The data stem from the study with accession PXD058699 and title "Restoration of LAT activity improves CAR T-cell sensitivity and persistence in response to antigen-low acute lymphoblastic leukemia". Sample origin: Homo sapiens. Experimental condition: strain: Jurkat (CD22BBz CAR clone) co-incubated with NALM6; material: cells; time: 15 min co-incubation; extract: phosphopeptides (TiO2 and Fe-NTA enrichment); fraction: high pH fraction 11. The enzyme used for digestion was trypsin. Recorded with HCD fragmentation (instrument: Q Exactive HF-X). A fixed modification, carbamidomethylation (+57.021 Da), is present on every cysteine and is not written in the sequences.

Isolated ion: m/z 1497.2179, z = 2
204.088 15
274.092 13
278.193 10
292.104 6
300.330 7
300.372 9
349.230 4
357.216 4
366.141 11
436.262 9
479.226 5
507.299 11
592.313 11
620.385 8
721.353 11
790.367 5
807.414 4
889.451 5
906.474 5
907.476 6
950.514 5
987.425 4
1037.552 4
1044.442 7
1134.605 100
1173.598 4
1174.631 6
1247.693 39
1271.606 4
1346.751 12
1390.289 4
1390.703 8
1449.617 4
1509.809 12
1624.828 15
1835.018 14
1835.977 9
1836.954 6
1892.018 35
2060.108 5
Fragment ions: 278.193 y2 +PR[Label:13C(6)], 349.230 y3 +A, 436.262 y4 +S, 507.299 y5 +A, 620.385 y6 +I, 950.514 y9 +CGI, 1037.552 y10 +S, 1134.605 y11 +P, 1247.693 y12 +L, 1346.751 y13 +V, 1509.809 y14 +Y, 1892.018 y18, 2060.108 y20-H3PO4, 1271.606 b12-H3PO4
Best candidate: QLANS[Phospho]LES[Phospho]VGPIDYVLPSCGIIASAPR[Label:13C(6)], 99%
Elemental formula: C118[13C]6H205N33O46P2S
Monoisotopic mass: 2992.4114 Da
Intensity explained: 57%
Bonds covered: 12 of 26
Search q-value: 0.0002
Source protein: Phosphatidylinositide phosphatase SAC2 (INPP5F, Q9Y2H2)
Taxon: Homo sapiens
Measured neutral mass: 2992.421 Da